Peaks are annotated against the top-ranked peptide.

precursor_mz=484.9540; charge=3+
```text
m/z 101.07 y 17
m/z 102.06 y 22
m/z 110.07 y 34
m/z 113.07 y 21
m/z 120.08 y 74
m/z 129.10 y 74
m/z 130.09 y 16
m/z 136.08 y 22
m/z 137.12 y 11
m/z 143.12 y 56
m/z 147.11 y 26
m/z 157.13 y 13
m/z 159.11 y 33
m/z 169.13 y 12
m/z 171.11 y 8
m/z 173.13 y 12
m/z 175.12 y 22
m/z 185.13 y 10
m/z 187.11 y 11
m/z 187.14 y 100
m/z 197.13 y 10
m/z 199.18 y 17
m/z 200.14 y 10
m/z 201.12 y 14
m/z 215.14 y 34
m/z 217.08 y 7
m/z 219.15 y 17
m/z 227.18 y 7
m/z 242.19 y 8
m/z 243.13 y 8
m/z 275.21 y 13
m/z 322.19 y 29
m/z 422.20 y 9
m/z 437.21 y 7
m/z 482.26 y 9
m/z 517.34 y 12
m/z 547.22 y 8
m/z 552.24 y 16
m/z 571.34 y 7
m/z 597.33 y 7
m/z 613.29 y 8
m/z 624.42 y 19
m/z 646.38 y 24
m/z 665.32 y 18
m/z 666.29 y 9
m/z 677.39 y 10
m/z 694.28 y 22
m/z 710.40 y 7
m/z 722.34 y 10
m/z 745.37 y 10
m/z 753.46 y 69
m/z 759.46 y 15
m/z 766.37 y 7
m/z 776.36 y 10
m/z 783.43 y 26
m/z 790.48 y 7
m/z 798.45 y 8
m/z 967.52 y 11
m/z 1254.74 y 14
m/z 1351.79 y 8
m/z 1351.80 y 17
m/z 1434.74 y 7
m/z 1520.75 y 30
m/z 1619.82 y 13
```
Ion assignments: y5 = 677.39; y6 = 790.48; y9 2+ = 571.34; y10 = 1254.74; y11 = 1351.80; y1-H2O = 137.12; a2 = 171.11; Imm-H = 110.07
Assignment: TPITHILVC[Carbamidomethyl]R[Label:13C(6)15N(4)]PK[Label:13C(6)15N(2)]
Reliability: 0.45
Alternative assignments: VSNIAHSRSRVVK, 0.05
Another sequence also explains some of the peaks.
Precursor neutral mass: 1451.840 Da

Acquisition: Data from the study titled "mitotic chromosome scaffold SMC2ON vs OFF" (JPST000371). Sample organism: Gallus gallus. Recorded for this sample: material: mitotic chromosome scaffold; silac mix: SMC2 on versus SMC2 off. The proteins underwent trypsin digestion. Recorded on LTQ Orbitrap Velos.